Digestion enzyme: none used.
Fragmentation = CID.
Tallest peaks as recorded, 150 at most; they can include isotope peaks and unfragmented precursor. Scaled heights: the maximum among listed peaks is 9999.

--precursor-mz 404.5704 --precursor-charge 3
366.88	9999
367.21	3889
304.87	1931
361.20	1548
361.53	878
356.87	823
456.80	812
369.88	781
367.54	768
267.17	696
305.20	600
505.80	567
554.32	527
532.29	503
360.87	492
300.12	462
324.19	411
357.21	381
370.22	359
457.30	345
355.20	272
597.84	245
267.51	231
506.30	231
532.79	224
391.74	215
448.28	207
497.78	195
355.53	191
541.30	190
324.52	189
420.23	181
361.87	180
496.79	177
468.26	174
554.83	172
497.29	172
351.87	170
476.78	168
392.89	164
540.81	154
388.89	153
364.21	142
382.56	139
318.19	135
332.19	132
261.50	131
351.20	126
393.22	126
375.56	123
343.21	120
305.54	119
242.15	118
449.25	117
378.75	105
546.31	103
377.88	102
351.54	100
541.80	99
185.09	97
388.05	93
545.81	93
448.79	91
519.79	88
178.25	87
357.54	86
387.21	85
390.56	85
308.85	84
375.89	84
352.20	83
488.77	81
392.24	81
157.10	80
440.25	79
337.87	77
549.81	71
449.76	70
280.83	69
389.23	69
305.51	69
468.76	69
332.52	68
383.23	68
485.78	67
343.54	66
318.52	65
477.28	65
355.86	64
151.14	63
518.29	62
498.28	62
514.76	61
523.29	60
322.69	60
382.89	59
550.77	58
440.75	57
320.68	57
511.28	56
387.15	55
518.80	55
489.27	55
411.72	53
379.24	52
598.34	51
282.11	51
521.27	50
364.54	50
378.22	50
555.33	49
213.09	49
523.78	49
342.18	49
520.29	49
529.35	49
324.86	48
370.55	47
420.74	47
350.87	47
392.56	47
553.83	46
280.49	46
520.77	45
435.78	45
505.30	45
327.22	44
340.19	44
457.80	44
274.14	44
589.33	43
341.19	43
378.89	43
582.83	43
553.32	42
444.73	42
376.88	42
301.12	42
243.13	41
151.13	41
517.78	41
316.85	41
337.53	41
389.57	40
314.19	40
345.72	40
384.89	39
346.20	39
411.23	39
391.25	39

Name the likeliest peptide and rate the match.
SPDRARRLQL
Est. probability: 99%
Runners-up: n/a

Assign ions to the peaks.
157.10 (a2); 185.09 (b2); 242.15 (y2-H2O); 243.13 (y2-NH3); 282.11 (b3-H2O); 300.12 (b3); 301.12 (b3 M+1); 304.87 (y7 3+); 305.20 (y7 3+ M+1); 305.54 (y7 3+ M+2); 342.18 (b6 2+); 343.21 (y8 3+); 343.54 (y8 3+ M+1); 375.56 (y9 3+); 375.89 (y9 3+ M+1); 378.75 (y6 2+); 379.24 (y6 2+ M+1); 411.23 (b7-H2O 2+); 411.72 (b7-NH3 2+); 420.23 (b7 2+); 420.74 (b7 2+ M+1); 448.28 (y7-NH3 2+); 448.79 (y7-NH3 2+ M+1); 456.80 (y7 2+); 457.30 (y7 2+ M+1); 457.80 (y7 2+ M+2); 468.26 (b8-NH3 2+); 468.76 (b8-NH3 2+ M+1); 476.78 (b8 2+); 477.28 (b8 2+ M+1); 505.30 (y8-H2O 2+); 505.80 (y8-NH3 2+); 506.30 (y8-NH3 2+ M+1); 529.35 (y4); 532.29 (b9-NH3 2+); 540.81 (b9 2+); 554.32 (y9-NH3 2+); 554.83 (y9-NH3 2+ M+1); 555.33 (y9-NH3 2+ M+2)